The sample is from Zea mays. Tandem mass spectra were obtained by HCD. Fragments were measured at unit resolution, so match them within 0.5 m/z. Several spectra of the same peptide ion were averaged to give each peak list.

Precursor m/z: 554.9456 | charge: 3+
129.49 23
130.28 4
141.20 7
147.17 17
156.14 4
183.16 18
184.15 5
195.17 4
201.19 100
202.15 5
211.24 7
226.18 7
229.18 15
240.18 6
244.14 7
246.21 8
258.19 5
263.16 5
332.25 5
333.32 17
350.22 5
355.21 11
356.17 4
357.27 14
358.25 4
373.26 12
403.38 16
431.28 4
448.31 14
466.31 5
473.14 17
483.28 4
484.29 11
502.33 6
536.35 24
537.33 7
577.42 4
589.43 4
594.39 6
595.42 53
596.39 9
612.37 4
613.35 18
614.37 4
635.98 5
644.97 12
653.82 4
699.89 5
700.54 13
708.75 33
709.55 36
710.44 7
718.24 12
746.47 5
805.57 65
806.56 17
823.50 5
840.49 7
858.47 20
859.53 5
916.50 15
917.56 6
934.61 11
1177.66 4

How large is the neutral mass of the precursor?
1661.815 Da [(m/z − 1.00728) × 3].

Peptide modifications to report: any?
No reportable modification.

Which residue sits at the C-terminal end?
K, lysine.

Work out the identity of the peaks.
147.17: y1+
201.19: a2+
211.24: b2-H2O+
229.18: b2+
246.21: y2+
333.32: y3+
357.27: b3+
358.25: b3+ isotope
403.38: y7++
431.28: y4-NH3+
448.31: y4+
577.42: y5-H2O+
589.43: y10++
595.42: y5+
596.39: y5+ isotope
644.97: y11-H2O++
700.54: b12-H2O++
709.55: b12++
718.24: y12++
805.57: y7+
806.56: y7+ isotope
840.49: b7-H2O+
858.47: b7+
859.53: b7+ isotope
934.61: y8+
1177.66: y10+

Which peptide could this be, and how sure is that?
DLQEDKEPLFDSVK
Conf.: 99%
Close rivals: n/a

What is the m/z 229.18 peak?
The ion at m/z 229.18 is b2+, corresponding to the first 2 residues (DL), charge 1+.